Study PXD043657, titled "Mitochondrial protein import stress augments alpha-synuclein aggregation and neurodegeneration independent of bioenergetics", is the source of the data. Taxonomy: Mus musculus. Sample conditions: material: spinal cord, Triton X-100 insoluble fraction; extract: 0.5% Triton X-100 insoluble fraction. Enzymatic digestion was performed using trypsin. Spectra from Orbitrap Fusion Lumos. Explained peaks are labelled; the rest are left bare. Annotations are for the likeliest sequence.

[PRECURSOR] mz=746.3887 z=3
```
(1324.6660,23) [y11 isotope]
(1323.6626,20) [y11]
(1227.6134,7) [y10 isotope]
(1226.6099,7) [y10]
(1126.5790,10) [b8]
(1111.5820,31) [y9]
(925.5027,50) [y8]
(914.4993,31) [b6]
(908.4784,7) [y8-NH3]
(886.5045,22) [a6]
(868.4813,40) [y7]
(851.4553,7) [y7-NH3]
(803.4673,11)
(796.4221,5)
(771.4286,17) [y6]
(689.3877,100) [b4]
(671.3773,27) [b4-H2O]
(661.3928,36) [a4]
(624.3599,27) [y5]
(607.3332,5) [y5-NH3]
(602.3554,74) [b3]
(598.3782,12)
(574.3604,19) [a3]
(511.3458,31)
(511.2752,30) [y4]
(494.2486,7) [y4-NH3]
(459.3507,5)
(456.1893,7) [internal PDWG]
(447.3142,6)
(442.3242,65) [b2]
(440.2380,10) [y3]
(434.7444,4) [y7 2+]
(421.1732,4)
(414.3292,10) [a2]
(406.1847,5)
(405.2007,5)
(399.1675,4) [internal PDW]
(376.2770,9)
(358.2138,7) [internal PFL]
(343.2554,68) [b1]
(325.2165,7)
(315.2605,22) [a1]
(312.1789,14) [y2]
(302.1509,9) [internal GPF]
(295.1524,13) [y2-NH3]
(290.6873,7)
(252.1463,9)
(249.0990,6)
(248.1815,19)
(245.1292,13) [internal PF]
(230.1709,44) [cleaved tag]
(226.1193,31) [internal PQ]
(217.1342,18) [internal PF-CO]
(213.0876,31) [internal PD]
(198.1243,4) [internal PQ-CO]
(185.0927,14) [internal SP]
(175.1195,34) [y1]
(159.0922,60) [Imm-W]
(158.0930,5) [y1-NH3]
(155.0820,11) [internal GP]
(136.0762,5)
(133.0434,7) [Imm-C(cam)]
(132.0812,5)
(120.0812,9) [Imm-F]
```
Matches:
#1 [+229.1629]-LVC[+57.0215]SPQPDWGPFLAQHR, 99%
Theoretical neutral mass: 2236.1414 Da
Matched intensity: 88%
Protein: Sodium- and chloride-dependent glycine transporter 2 (Slc6a5, Q761V0)
Location: 752-768
Observed mass: 2236.144 Da
Order taken from the database: P5-Q6